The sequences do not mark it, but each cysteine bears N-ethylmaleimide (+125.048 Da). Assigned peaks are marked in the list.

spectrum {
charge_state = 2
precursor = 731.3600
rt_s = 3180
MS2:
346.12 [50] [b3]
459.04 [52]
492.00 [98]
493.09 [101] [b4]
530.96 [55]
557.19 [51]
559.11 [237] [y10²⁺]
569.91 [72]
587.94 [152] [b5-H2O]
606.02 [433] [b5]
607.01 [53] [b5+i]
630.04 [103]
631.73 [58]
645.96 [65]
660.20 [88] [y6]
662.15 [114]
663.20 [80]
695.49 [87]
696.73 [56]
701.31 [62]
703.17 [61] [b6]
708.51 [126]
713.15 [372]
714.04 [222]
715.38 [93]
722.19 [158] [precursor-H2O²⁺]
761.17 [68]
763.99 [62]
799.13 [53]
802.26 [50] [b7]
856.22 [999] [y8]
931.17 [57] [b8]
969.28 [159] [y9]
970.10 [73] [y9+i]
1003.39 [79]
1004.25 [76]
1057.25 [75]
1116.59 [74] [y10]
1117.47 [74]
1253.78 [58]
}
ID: TDEFLPVEGEPTK
ID confidence: 0.99
Alternative assignments: none in contention
PTMs: none; Elemental formula: C65H100N14O24; Monoisotopic mass: 1460.7035 Da; Mass error: +1.3 ppm; Cleavages seen: 6 of 12; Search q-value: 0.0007; Stretches of unproven order: T1-E3, G9-K13

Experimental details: Protease used: trypsin. Spectra were recorded on Orbitrap Fusion Lumos using CID fragmentation. Fragment m/z values are accurate only to about 0.5.